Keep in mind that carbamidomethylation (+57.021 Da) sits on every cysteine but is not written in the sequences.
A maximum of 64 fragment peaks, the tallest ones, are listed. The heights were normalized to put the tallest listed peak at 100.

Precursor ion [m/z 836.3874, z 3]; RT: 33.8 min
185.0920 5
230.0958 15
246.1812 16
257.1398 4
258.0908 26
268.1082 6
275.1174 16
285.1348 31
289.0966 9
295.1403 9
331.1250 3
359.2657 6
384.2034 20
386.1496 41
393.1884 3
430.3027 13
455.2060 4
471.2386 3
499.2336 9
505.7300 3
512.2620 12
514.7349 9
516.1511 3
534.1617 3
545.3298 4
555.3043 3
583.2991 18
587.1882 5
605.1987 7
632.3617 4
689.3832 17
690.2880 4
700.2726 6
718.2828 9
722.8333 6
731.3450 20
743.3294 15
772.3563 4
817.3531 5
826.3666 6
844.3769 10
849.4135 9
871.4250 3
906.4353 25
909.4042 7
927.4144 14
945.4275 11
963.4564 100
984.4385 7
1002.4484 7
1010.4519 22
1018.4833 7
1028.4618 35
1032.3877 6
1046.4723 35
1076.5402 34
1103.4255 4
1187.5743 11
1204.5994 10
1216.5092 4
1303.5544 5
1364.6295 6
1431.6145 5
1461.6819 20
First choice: FHVQACTTTPCQLGGCGSDAIVK - 99%
Molecular formula: C104H167N31O35S3
Monoisotopic mass: 2506.1403 Da
Share of listed intensity explained: 80%
Backbone bonds with an ion: 20 of 22
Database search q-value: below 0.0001
Measured neutral mass: 2506.140 Da
Fragment ions:
| m/z | ion |
|---|---|
| 963.4564 | y10 |
| 386.1496 | int. PCQ |
| 1028.4618 | b9-H2O |
| 1046.4723 | b9 |
| 1076.5402 | y11 |
| 285.1348 | b2 |
| 258.0908 | int. PC |
| 906.4353 | y9 |
| 731.3450 | y14(2+) |
| 1461.6819 | y14 |
| 384.2034 | b3 |
| 583.2991 | b5 |
| 689.3832 | y7 |
| 246.1812 | y2 |
| 230.0958 | int. PC-CO |
| 743.3294 | b6 |
| 927.4144 | b8-H2O |
| 430.3027 | y4 |
| 512.2620 | b4 |
| 945.4275 | b8 |
| 1187.5743 | y12-NH3 |
| 1204.5994 | y12 |
| 844.3769 | b7 |
| 499.2336 | int. PCQL |
| 514.7349 | b9-H2O(2+) |
| 849.4135 | y8 |
| 289.0966 | int. CQ |
| 1018.4833 | a9 |
| 1364.6295 | y13 |
| 722.8333 | y14-NH3(2+) |
| 359.2657 | y3 |
| 826.3666 | b7-H2O |
| 1303.5544 | b11 |
| 1431.6145 | b12 |
| 632.3617 | y6 |
| 545.3298 | y5 |
| 257.1398 | a2 |
| 331.1250 | int. GSDA |
| 555.3043 | a5 |

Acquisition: Taxon: Thermochaetoides thermophila. Protease: trypsin. MS2 spectra: HCD, acquired on Orbitrap Fusion Lumos.